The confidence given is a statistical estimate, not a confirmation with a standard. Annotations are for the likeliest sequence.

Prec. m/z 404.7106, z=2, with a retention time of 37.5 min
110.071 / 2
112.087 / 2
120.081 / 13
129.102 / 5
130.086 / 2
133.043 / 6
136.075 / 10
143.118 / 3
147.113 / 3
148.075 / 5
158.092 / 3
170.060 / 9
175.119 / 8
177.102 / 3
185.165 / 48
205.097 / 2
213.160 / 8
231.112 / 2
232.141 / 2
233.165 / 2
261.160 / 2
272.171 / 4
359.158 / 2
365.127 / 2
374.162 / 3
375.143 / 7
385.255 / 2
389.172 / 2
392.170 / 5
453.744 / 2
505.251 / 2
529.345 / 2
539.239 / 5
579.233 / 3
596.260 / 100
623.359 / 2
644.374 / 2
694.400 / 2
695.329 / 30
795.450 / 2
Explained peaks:
imm R-17 112.087
imm F 120.081
imm C(cam) 133.043
y1-17 158.092
y1 175.119
internal GF-28 177.102
a2 185.165
internal GF 205.097
b2 213.160
y2 232.141
internal GFC(+57.02) 365.127
y3-18 374.162
y3-17 375.143
y3 392.170
y4 539.239
y5-17 579.233
y5 596.260
y6 695.329
What it could be:
* IVGFC(+57.02)GR, probability 75%
* LVGFC(+57.02)GR, probability 20%
Observed mass: 807.407 Da

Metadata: Sample details: organism: Brassica napus; material: rapeseed protein isolate; extract: alkaline extraction, acid precipitation, soluble at pH 7.2, ultrafiltration 3 kDa. Protein cleavage by trypsin. Run on Orbitrap Exploris 480, fragmented with HCD.